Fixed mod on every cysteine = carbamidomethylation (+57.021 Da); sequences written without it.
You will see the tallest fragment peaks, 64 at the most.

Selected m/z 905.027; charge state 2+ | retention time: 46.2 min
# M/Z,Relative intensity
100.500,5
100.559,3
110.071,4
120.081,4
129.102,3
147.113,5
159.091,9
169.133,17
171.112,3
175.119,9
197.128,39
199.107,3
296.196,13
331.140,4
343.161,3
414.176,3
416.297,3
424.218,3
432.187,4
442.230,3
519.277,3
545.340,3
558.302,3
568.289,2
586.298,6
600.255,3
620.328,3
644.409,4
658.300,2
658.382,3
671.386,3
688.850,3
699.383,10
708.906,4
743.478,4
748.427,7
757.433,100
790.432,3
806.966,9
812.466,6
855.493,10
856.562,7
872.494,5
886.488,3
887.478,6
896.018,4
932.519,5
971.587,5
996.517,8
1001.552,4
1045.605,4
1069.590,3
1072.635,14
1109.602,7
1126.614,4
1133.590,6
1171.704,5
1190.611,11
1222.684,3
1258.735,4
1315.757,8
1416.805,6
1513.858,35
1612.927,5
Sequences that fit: {"VPVPTGSVTDLVVELKR": "99%"}
Chemical formula: C81H141N21O25 | Intensity explained: 67% | Source protein: Glyceraldehyde-3-phosphate dehydrogenase (gap, A0A2A2UIN4) | Position in protein: 235-251 | Protein's organism: Streptomyces albidoflavus | Precursor neutral mass: 1808.039 Da | Order not fixed by the main ion series: L15-K16
Matched peaks:
- y1+, 175.12
- y3+, 416.30
- y4+, 545.34
- y5+, 644.41
- y6+, 743.48
- y7+, 856.56
- y8+, 971.59
- y9+, 1072.64
- y10+, 1171.70
- y11+, 1258.74
- y12+, 1315.76
- y12++, 658.38
- y13+, 1416.81
- y13++, 708.91
- y14+, 1513.86
- y14++, 757.43
- y15+, 1612.93
- y15++, 806.97
- y16++, 855.49
- b2+, 197.13
- b3+, 296.20
- y14-H2O++, 748.43
- a2+, 169.13
- p-H2O++, 896.02
- int(PT-CO), 171.11
- int(PT), 199.11
- int(PTGS), 343.16
- int(PTGSV), 442.23

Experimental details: Proteins were cut into peptides with trypsin. Acquisition: HCD on Orbitrap Exploris 480.